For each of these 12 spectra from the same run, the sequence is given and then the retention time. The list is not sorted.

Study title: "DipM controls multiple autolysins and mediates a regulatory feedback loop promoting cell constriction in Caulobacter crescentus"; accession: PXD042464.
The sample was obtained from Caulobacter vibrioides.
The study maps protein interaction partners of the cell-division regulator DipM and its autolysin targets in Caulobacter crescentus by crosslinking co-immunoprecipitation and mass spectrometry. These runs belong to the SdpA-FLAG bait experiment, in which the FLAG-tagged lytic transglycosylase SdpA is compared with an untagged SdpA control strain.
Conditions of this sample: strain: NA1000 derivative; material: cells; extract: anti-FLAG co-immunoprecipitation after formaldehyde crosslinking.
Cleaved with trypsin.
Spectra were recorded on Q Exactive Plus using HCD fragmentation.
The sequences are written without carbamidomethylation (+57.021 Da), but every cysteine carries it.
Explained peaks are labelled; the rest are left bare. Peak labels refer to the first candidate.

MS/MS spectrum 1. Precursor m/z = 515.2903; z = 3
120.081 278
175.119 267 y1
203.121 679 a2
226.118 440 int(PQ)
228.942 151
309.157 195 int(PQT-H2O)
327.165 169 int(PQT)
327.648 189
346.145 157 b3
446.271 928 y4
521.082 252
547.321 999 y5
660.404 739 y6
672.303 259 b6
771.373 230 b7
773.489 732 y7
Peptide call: MVDPQTVLLTGLTR (0.99)
RT (min): 61.9

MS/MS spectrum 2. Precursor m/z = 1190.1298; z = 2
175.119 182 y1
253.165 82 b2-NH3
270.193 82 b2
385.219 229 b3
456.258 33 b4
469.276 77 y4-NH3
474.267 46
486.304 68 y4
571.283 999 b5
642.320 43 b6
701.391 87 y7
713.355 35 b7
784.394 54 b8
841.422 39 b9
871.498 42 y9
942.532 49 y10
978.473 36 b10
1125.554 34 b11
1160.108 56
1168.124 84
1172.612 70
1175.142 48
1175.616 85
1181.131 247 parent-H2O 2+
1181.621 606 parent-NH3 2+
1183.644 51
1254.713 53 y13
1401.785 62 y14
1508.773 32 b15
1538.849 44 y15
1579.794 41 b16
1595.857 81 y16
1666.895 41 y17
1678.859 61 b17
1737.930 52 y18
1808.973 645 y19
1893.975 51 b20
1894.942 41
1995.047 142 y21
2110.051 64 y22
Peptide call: LRDADAAAGHFAQIAAVGASPITR (0.99)
RT (min): 41.8

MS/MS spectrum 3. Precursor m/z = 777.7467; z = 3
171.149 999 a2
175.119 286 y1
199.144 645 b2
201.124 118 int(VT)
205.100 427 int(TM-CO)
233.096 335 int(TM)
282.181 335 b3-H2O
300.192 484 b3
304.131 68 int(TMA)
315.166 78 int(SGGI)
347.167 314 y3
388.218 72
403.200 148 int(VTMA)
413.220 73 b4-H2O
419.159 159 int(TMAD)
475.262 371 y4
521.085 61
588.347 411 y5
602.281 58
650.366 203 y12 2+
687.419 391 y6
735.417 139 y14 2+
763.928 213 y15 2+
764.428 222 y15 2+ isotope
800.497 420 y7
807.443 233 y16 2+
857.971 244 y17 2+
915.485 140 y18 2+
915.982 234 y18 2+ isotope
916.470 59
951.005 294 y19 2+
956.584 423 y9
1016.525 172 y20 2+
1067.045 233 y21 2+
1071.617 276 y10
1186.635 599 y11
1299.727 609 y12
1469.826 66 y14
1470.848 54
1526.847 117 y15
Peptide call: VVTMADTSGGIIDDGVIVIKGDR (0.99)
RT (min): 52.5

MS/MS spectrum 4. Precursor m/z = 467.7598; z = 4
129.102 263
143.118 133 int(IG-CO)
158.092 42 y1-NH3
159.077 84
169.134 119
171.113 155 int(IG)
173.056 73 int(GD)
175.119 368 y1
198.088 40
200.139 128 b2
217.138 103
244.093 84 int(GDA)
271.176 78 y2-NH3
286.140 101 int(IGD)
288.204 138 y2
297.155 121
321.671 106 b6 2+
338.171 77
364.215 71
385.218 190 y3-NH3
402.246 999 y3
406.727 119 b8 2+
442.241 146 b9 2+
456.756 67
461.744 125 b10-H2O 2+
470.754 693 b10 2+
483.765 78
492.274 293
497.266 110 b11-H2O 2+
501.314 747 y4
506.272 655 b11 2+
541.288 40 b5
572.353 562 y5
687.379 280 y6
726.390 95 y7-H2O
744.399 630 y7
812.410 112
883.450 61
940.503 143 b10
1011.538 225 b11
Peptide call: KAFGHTIGAGAIGDAVNIR (0.99)
RT (min): 33.2

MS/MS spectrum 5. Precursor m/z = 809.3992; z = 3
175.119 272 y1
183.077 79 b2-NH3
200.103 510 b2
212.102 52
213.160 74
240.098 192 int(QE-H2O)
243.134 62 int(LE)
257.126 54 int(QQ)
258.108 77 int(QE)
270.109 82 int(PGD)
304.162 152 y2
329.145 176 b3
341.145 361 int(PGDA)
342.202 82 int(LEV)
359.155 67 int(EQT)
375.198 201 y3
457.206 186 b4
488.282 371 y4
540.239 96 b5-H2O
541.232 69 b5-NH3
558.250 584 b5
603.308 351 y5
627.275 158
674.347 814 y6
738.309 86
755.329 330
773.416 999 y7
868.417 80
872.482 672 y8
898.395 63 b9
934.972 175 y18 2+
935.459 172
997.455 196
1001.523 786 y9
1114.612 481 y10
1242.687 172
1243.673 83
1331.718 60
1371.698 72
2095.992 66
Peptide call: AQEQTPGDASAQQLEVVADLAER (0.99)
RT (min): 53.9

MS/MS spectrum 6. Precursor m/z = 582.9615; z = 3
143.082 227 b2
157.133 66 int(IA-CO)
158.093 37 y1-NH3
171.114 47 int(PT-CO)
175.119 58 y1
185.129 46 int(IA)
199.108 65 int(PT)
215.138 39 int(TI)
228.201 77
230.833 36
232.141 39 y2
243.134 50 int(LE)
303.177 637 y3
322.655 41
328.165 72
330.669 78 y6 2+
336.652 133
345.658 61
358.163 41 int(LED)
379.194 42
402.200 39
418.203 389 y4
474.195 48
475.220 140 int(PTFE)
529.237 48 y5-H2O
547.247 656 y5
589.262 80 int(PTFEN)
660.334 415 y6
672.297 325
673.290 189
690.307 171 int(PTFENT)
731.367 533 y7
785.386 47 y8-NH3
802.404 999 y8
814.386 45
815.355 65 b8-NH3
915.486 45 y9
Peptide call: AAPTFENTIAALEDAGR (0.99)
RT (min): 60.5

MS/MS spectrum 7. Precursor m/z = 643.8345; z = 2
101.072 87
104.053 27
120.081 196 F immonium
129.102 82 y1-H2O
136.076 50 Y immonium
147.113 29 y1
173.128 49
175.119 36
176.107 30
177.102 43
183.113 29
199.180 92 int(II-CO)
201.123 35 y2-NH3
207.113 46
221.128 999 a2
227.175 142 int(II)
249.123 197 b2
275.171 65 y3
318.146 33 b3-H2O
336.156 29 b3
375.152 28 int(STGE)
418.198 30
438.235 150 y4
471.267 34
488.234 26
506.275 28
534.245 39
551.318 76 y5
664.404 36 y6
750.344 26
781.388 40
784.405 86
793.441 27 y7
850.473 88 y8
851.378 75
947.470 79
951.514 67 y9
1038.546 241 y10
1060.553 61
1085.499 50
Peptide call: TFSTGEIIYGAK (0.99)
RT (min): 36.9

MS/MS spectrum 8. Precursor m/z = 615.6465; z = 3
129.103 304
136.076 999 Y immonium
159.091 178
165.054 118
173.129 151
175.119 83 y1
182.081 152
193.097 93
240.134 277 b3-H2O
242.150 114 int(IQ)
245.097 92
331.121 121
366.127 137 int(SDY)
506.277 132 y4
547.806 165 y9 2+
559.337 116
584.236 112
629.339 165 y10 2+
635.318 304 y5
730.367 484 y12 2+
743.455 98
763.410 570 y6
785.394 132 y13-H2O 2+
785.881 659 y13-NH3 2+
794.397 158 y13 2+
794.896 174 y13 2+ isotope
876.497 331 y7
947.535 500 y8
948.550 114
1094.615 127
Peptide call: GSIQSDYFAIKEMISR (0.99)
RT (min): 56.2

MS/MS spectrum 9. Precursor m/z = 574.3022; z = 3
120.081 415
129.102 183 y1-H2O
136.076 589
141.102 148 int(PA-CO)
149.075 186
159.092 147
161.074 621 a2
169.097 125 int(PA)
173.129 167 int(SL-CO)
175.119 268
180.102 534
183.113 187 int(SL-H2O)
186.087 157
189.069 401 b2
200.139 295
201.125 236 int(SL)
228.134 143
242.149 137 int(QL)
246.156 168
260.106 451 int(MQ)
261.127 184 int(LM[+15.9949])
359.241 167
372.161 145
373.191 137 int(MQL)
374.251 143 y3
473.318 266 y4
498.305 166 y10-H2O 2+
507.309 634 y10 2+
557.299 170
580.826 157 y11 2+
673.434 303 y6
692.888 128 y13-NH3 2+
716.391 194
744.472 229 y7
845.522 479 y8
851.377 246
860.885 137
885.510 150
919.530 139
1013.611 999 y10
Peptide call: GMMQLM[+15.9949]PATASLVARK (0.95)
RT (min): 38.2

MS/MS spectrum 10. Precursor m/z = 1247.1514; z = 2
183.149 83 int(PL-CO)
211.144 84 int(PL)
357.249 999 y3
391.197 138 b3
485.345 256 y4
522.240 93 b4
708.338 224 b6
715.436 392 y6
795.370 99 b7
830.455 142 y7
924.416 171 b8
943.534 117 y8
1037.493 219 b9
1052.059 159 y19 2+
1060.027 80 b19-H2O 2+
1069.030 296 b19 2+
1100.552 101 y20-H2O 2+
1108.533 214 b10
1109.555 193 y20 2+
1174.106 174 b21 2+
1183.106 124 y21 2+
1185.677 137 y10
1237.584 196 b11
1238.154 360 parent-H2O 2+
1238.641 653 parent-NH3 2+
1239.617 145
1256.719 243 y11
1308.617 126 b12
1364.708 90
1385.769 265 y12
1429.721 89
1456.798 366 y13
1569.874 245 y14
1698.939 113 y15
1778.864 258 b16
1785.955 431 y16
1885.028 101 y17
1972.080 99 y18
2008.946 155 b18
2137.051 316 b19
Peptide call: KFDMSVSELAEANKLDTEKPLK (0.99)
RT (min): 40.4

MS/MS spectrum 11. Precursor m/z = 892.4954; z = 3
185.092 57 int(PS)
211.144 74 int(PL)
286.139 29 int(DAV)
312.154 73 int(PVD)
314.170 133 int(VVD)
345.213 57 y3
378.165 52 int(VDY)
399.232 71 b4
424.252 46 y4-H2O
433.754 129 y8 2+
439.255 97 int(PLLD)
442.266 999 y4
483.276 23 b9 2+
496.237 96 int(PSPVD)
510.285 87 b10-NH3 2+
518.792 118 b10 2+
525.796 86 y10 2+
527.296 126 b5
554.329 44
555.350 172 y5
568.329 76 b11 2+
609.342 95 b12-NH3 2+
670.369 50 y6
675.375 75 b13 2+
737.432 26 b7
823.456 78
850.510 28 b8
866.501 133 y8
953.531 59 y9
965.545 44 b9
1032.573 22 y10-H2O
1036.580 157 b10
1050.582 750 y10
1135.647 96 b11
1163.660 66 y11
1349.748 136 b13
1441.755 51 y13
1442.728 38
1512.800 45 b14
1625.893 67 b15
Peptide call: NKGVQPLLDAVVDYLPSPVDIPPTK (0.99)
RT (min): 74.5

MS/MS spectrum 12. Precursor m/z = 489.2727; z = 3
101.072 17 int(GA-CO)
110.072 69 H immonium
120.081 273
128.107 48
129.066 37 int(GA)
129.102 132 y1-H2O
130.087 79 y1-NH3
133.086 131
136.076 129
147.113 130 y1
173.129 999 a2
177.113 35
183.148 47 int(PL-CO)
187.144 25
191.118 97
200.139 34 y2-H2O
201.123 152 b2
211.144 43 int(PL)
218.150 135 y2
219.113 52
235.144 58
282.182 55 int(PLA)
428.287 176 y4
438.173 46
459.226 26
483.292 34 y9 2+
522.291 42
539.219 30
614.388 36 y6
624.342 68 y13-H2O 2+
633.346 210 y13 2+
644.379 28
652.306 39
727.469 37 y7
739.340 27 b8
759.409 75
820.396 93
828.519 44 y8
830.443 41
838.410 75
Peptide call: SLGAGDHTLSVPLAK (0.99)
RT (min): 33.3